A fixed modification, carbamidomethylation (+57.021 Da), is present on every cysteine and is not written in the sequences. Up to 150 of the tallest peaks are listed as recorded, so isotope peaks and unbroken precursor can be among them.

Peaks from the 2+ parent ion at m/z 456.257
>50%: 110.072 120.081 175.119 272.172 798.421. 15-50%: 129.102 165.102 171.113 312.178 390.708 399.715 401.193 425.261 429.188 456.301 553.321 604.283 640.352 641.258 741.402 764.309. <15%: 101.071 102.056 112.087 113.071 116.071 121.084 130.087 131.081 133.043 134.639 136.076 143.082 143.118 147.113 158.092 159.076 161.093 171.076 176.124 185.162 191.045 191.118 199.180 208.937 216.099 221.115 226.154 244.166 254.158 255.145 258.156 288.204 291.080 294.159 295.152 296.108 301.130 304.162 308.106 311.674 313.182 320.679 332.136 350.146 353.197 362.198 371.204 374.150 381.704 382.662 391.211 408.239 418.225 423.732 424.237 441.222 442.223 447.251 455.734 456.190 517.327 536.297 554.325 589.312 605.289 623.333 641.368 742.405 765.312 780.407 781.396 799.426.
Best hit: LGTSQLHR, 99%
Monoisotopic mass: 910.4985 Da | Backbone bonds with an ion: 7 of 7 | Protein match: Coiled-coil domain-containing protein 93 (CCDC93, Q567U6) | Position in protein: 309-316 | Organism: Homo sapiens | Precursor neutral mass: 910.499 Da
Assigned peaks: 101.071 is immonium Q, 110.072 is immonium H, 112.087 is immonium R-NH3, 131.081 is internal GT-CO, 143.118 is a2, 158.092 is y1-NH3, 159.076 is internal GT, 171.113 is b2, 175.119 is y1, 176.124 is y1+i, 216.099 is internal SQ, 244.166 is a3, 295.152 is y2-NH3, 311.674 is y5-H2O²⁺, 312.178 is y2, 313.182 is y2+i, 320.679 is y5²⁺, 362.198 is y6-H2O²⁺, 371.204 is y6²⁺, 390.708 is y7-H2O²⁺, 391.211 is y7-H2O²⁺+i, 399.715 is y7²⁺, 408.239 is y3-NH3, 425.261 is y3, 447.251 is precursor-H2O²⁺, 536.297 is y4-NH3, 553.321 is y4, 554.325 is y4+i, 623.333 is y5-NH3, 640.352 is y5, 741.402 is y6, 742.405 is y6+i, 780.407 is y7-H2O, 781.396 is y7-NH3, 798.421 is y7, 799.426 is y7+i

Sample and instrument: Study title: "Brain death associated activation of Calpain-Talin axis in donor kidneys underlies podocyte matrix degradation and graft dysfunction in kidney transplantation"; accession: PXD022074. Species of origin: Homo sapiens. Recorded for this sample: run type: fraction series; material: kidney cortex biopsy, pooled; fraction: gel slice 10. Enzyme used for proteolysis: trypsin. Note that the instrument was Q Exactive HF.